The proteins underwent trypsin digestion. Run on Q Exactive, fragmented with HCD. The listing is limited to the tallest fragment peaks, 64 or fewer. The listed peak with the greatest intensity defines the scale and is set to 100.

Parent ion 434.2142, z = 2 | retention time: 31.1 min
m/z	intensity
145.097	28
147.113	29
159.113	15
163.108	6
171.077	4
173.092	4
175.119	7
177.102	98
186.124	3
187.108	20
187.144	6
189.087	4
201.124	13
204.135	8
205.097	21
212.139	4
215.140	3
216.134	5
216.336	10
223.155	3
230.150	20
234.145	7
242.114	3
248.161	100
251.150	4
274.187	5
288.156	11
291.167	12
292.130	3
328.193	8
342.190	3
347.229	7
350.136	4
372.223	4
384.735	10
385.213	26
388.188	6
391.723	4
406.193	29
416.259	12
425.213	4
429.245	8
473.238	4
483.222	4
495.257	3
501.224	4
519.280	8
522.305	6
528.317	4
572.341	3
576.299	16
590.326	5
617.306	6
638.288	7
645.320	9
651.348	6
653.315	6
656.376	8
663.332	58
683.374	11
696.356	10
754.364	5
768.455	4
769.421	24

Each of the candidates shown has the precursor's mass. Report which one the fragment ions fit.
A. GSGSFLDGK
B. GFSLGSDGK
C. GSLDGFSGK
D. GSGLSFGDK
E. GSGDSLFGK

B: GFSLGSDGK. Match counts for b and y ions: 2 for A, 7 for B, 4 for C, 1 for D and 2 for E.

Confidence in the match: 90%
Alternative assignments: GFSGLSDGK (prob. 5%)
Explained peaks (top candidate):
177.102  a2
663.332  y7
406.193  y4
147.113  y1
205.097  b2
187.108  y2-NH3
576.299  y6
645.320  y7-H2O
204.135  y2
425.213  precursor-H2O++
186.124  y2-H2O
292.130  b3